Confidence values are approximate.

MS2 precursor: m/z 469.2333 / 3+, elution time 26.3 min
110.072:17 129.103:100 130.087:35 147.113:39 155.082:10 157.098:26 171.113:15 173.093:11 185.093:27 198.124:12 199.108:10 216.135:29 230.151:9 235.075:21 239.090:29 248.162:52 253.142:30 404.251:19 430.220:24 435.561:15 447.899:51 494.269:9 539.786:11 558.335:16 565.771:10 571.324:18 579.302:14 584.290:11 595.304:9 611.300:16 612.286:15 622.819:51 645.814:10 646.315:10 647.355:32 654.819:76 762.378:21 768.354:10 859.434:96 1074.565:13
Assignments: 147.113 [y1], 248.162 [y2], 404.251 [y4], 647.355 [y6], 762.378 [y7], 859.434 [y8], 430.220 [y8²⁺], 494.269 [y9²⁺], 1074.565 [y10], 611.300 [y11²⁺], 654.819 [y12²⁺], 185.093 [b2], 129.103 [y1-H2O], 130.087 [y1-NH3], 230.151 [y2-H2O], 579.302 [y11-CH4SO²⁺], 622.819 [y12-CH4SO²⁺], 645.814 [y12-H2O²⁺], 157.098 [a2], 447.899 [precursor-CH4SO³⁺], 198.124 [int. SK-H2O], 216.135 [int. SK], 235.075 [int. SM(ox)], 646.315 [y12-H2O²⁺+i]
Likeliest peptide: PSM(ox)SKPDGWGVTK (confidence 99%)
Modifications: oxidation on M3 | Chemical formula: C61H96N16O20S | Precursor mass error: +5.2 ppm | Bonds covered: 10 of 12 | Order not shown by the fragments: G8-W9, G10-V11

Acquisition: Organism: Homo sapiens. Fragmentation type: HCD.